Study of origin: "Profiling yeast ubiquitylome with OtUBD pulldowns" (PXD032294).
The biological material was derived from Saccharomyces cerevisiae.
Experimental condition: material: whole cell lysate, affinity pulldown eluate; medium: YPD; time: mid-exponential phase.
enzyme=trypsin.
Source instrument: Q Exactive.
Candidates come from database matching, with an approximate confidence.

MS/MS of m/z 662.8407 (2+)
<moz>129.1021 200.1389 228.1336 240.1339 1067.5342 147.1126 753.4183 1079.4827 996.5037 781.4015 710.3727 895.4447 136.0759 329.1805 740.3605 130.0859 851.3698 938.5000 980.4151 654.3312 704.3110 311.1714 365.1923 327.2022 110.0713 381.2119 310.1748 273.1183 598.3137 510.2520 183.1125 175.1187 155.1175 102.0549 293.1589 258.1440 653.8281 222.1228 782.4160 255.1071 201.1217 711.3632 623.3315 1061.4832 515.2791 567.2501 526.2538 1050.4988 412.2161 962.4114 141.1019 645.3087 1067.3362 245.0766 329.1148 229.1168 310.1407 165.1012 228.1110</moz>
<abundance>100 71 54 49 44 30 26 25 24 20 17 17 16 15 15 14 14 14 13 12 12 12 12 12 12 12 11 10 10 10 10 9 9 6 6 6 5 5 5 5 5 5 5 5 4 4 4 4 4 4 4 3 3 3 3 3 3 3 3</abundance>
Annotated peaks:
147.1126,y1 +K
310.1748,y2 +Y
381.2119,y3 +A
510.2520,y4 +E
623.3315,y5 +L
710.3727,y6 +S
781.4015,y7 +A
895.4447,y8 +N
996.5037,y9 +T
1067.5342,y10 +A
598.3137,y11^2 +K
258.1440,b2 +EK
329.1805,b3 +A
129.1021,y1-H2O
130.0859,y1-NH3
1050.4988,y10-NH3
240.1339,b2-H2O
311.1714,b3-H2O
412.2161,b4-H2O
526.2538,b5-H2O
102.0549,a1
653.8281,prec-H2O^2
654.3312,prec-NH3^2
183.1125,int. SL-H2O
200.1389,int. KA
201.1217,int. SL
255.1071,int. NAS-H2O
273.1183,int. NAS
136.0759,imm(Y)
Hits:
1. EKATNASLEAYK [99%]
Modified residues: none
Molecular formula: C57H93N15O21
Monoisotopic mass: 1323.6670 Da
Cleavages seen: 11 of 11
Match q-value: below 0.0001
Protein match: Protein BMH1 (BMH1, P29311)
Order not fixed by the main ion series: none